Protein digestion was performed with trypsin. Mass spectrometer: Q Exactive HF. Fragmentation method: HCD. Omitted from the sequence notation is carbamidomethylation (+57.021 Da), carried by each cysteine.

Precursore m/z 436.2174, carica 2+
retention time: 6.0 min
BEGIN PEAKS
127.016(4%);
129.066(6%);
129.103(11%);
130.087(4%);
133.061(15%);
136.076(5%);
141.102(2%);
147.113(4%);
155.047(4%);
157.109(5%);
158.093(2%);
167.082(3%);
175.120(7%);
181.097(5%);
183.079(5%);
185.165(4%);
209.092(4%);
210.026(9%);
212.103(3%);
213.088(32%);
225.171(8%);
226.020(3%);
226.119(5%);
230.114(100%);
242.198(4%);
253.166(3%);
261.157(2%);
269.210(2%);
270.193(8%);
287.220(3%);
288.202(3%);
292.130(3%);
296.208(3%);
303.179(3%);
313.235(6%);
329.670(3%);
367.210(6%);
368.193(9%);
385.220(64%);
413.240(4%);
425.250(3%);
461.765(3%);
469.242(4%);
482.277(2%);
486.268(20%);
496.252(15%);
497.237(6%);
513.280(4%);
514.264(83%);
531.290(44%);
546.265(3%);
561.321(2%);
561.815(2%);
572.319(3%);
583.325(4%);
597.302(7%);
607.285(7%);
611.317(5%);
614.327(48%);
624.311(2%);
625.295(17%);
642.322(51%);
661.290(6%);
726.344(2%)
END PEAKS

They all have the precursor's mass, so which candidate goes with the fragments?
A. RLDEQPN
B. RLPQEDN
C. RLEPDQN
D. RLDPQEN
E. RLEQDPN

RLDEQPN, option A. The b and y ion matches total 6 for A, 2 for B, 3 for C, 4 for D and 4 for E.

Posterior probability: 98%
Ion assignments: y1+ at 133.061; y2-H2O+ at 212.103; y2-NH3+ at 213.088; internal QP at 226.119; y2+ at 230.114; a2+ at 242.198; b2-NH3+ at 253.166; b2+ at 270.193; b3-H2O+ at 367.210; b3-NH3+ at 368.193; b3+ at 385.220; a4+ at 486.268; b4-H2O+ at 496.252; b4-NH3+ at 497.237; b4+ at 514.264; a5+ at 614.327; b5-H2O+ at 624.311; b5-NH3+ at 625.295; b5+ at 642.322